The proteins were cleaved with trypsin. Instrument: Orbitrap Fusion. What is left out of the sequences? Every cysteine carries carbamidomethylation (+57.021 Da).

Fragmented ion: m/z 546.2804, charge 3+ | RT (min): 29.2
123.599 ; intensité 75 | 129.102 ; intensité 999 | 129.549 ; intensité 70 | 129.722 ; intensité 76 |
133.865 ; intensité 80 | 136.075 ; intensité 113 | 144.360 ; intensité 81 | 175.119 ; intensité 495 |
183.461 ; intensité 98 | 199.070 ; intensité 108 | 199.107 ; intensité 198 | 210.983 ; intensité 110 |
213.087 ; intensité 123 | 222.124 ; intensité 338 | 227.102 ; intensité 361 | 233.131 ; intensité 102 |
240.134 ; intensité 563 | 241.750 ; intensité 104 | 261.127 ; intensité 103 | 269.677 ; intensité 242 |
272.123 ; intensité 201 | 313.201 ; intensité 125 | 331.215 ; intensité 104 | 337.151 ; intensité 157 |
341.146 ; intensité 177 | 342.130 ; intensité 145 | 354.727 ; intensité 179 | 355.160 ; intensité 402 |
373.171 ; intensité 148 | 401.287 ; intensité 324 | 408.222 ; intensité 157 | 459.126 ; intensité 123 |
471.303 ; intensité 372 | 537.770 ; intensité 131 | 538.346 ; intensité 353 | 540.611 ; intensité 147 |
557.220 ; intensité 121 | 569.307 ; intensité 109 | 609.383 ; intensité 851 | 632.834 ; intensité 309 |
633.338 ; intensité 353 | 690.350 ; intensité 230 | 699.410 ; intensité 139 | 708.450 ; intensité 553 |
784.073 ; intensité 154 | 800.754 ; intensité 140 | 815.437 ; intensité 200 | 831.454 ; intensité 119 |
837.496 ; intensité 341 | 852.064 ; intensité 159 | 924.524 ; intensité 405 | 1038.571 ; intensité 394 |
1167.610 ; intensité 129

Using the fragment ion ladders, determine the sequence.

The uncharged mass of the precursor at m/z 546.2804 (3+) is 1635.819 Da.

The y series is read from the C-terminus and starts from water plus a proton (19.018):
y1 175.119: +156.101 = R
y3 401.287: +226.168 = a gap consistent with L/I + L/I
y4 538.346: +137.059 = H
y5 609.383: +71.037 = A
y6 708.450: +99.067 = V
y7 837.496: +129.046 = E
y8 924.524: +87.028 = S
y9 1038.571: +114.047 = N
y10 1167.610: +129.039 = E
Last y ion to whole peptide (MH+): 469.22 = a gap, not read here

Sequence with mass gaps: [gap 469.22]ENSEVAH[gap 226.168]R.

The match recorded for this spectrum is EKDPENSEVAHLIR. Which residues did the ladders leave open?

Gap 469.22 -> EKDP (469.217)
Gap 226.168 -> LI (226.168)
Peptide mass: 1635.822 Da (calculated).

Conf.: near certain, 99%
Labelled peaks: {"175.119": "y1", "213.087": "internal-DP", "227.102": "b4-17^2", "240.134": "b2-18", "269.677": "y4^2", "341.146": "internal-PEN", "342.130": "internal-DPE", "354.727": "y6^2", "355.160": "b3-18", "373.171": "b3", "401.287": "y3", "538.346": "y4", "540.611": "precursor-17^3", "557.220": "internal-PENSE", "609.383": "y5", "632.834": "y11^2", "633.338": "y11^2 M+1", "690.350": "y12^2", "708.450": "y6", "837.496": "y7", "924.524": "y8", "1038.571": "y9", "1167.610": "y10"}